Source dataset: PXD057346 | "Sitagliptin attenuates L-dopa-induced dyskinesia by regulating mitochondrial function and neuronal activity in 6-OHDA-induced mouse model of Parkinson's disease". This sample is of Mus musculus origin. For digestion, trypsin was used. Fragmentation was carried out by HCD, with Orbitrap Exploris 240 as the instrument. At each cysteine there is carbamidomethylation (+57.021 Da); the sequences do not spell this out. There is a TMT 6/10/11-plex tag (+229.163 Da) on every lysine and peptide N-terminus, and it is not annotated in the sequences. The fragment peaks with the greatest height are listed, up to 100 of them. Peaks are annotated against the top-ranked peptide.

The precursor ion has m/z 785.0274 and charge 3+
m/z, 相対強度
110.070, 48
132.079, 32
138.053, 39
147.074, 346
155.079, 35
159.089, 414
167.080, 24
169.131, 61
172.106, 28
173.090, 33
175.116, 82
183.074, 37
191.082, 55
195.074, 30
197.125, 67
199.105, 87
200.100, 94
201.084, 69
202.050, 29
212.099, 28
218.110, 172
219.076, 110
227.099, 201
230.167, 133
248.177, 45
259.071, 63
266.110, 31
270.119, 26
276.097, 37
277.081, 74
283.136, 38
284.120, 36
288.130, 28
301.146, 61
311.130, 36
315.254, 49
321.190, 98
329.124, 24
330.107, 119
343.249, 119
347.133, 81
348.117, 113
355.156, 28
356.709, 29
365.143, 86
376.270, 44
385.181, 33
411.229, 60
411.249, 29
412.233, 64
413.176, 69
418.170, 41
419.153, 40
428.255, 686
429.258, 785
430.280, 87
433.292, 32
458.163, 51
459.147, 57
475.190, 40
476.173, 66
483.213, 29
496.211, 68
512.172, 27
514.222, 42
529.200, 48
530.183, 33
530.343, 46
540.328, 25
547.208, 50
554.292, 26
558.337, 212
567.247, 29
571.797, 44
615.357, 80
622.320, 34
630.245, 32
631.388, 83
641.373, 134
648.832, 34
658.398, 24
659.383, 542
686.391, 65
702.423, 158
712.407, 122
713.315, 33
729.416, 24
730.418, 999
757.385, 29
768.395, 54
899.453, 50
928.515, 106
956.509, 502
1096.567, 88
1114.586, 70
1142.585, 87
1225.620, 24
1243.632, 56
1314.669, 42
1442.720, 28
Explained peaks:
* 147.074 = y1
* 155.079 = internal TA-H2O
* 159.089 = immonium W
* 173.090 = internal TA
* 191.082 = internal AM[Oxidation]-CO
* 199.105 = internal PE-CO
* 200.100 = y2-H2O
* 201.084 = y2-NH3
* 218.110 = y2
* 219.076 = internal AM[Oxidation]
* 227.099 = internal PE
* 230.167 = cleaved tag
* 259.071 = internal M[Oxidation]E-H2O
* 270.119 = internal WT-H2O
* 276.097 = internal QM[Oxidation]
* 277.081 = internal M[Oxidation]E
* 288.130 = internal WT
* 301.146 = y3-CH4SO
* 315.254 = a1
* 343.249 = b1
* 347.133 = y3-H2O
* 348.117 = y3-NH3
* 365.143 = y3
* 413.176 = internal PEW
* 418.170 = internal AQAM[Oxidation]
* 419.153 = internal AM[Oxidation]EA
* 430.280 = b2
* 475.190 = y4-H2O
* 476.173 = y4-NH3
* 514.222 = internal PEWT
* 530.343 = a3
* 540.328 = b3-H2O
* 547.208 = y5-NH3
* 558.337 = b3
* 631.388 = a4
* 641.373 = b4-H2O
* 659.383 = b4
* 702.423 = a5
* 712.407 = b5-H2O
* 713.315 = internal PEWTAQ
* 730.418 = b5
* 928.515 = a7
* 956.509 = b7
* 1114.586 = a8
* 1142.585 = b8
* 1225.620 = b9-H2O
* 1243.632 = b9
* 1314.669 = b10
* 1442.720 = b11
Candidate sequences: {"ISQTAPEWTAQAM[Oxidation]EAQM[Oxidation]AQ": "99%"}
Modified residues: oxidation on M13 and oxidation on M17
Share of listed intensity explained: 63%
Bond coverage: 13 of 18
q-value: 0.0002
Species: Mus musculus